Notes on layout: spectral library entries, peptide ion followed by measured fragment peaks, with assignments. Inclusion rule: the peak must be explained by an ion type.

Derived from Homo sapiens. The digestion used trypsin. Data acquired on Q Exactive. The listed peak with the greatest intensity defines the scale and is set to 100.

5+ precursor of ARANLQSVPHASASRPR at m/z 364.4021
101.07/41% [Q immonium]
110.07/41% [H immonium]
112.09/14% [R-NH3 immonium]
175.12/27% [y1]
211.12/27% [b2-NH3]
228.15/16% [b2]
272.17/7% [y2]
299.18/13% [b3]
326.84/7% [y9+++]
372.71/8% [y7++]
385.23/6% [a4]
413.23/100% [b4]
441.24/15% [y8++]
489.77/36% [y9++]
498.31/8% [a5]
526.31/28% [b5]
673.37/6% [y6]
744.41/8% [y7]
ID confidence: 0.99

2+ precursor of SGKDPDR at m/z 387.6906
112.09/2% [R-NH3 immonium]
117.07/11% [a2]
145.06/18% [b2]
158.09/3% [y1-NH3]
175.12/100% [y1]
186.12/39% [int GK]
213.09/2% [int DP]
244.13/6% [int KD]
255.14/7% [b3-H2O]
273.12/2% [y2-NH3]
273.16/12% [b3]
290.14/2% [y2]
301.15/9% [int GKD]
307.15/10% [y5-NH3++]
315.66/18% [y5++]
344.17/18% [y6++]
369.19/5% [y3-H2O]
370.17/17% [b4-H2O]
378.68/2% [parent-H2O++]
379.18/2% [parent-NH3++]
485.20/2% [y4-NH3]
502.23/70% [y4]
600.26/2% [b6]
630.32/10% [y5]
ID confidence: 0.90

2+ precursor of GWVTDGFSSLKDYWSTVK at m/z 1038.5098
120.08/13% [F immonium]
129.10/23% [y1-H2O]
130.09/10% [y1-NH3]
136.08/4% [Y immonium]
147.11/25% [y1]
159.09/22% [W immonium]
201.12/11% [int VT]
216.11/15% [a2]
244.11/100% [b2]
246.18/15% [y2]
343.18/18% [b3]
347.23/11% [y3]
434.26/17% [y4]
444.22/4% [b4]
620.34/5% [y5]
759.38/13% [y13++]
759.89/13% [y13++ M+1]
783.40/11% [y6]
867.42/16% [y15++]
880.42/3% [y7-H2O]
898.43/13% [y7]
916.96/13% [y16++]
1026.53/9% [y8]
1029.51/5% [parent-H2O++]
1050.49/3% [b10]
1139.60/4% [y9]
1226.64/8% [y10]
1313.68/22% [y11]
1456.66/4% [b13]
1517.75/9% [y13]
1632.80/5% [y14]
1733.83/11% [y15]
ID confidence: 0.99

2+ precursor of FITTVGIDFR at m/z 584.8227
120.08/100% [F immonium]
173.13/8% [int TV-CO]
175.12/9% [y1]
185.09/7% [int TT-H2O]
197.13/3% [int IT-H2O]
201.12/11% [int TV]
203.10/4% [int TT]
215.14/6% [int IT]
233.16/81% [a2]
261.16/23% [b2]
322.19/56% [y2]
344.20/3% [b3-H2O]
362.21/4% [b3]
437.22/4% [y3]
445.24/5% [b4-H2O]
607.32/34% [y5]
706.39/15% [y6]
807.43/15% [y7]
908.48/53% [y8]
ID confidence: 0.99

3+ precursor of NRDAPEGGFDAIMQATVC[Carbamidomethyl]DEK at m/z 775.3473
101.07/16% [Q immonium]
104.05/54% [M immonium]
120.08/94% [F immonium]
129.10/63% [y1-H2O]
130.09/15% [y1-NH3]
147.11/39% [y1]
227.10/16% [int PE]
258.15/20% [y2-H2O]
260.11/42% [int MQ]
263.10/18% [int FD]
271.15/9% [b2]
276.07/10% [int C[Carbamidomethyl]D]
276.16/32% [y2]
320.12/10% [int GFD]
331.14/10% [int MQA]
377.15/20% [int GGFD]
386.18/10% [b3]
391.18/26% [y3]
405.11/11% [int C[Carbamidomethyl]DE]
457.22/51% [b4]
521.22/12% [b10-H2O++]
530.23/34% [b10++]
551.21/80% [y4]
565.75/35% [b11++]
603.24/30% [int PEGGFD]
650.28/37% [y5]
683.31/35% [b6]
740.33/18% [b7]
751.33/74% [y6]
797.35/38% [b8]
804.35/12% [y7-H2O]
822.37/90% [y7]
932.42/12% [y8-H2O]
933.40/41% [y8-NH3]
944.42/13% [b9]
950.43/49% [y8]
1059.45/48% [b10]
1081.47/87% [y9]
1130.49/100% [b11]
1194.55/14% [y10]
1215.58/16% [a12]
1243.57/41% [b12]
1374.60/12% [b13]
ID confidence: 0.99

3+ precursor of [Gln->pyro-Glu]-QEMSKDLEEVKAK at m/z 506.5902
102.06/47% [E immonium]
104.05/44% [M immonium]
129.10/100% [y1-H2O]
130.09/3% [y1-NH3]
147.11/14% [y1]
200.14/12% [y2-H2O]
201.12/25% [y2-NH3]
213.09/4% [a2]
216.13/6% [int SK]
218.15/13% [y2]
241.08/12% [b2]
331.16/5% [int SKD]
346.24/12% [y3]
445.31/18% [y4]
556.35/5% [y5-H2O]
574.36/23% [y5]
684.27/5% [b6-H2O]
702.27/24% [b6]
703.39/13% [y6]
815.36/9% [b7]
931.51/4% [y8]
ID confidence: 0.99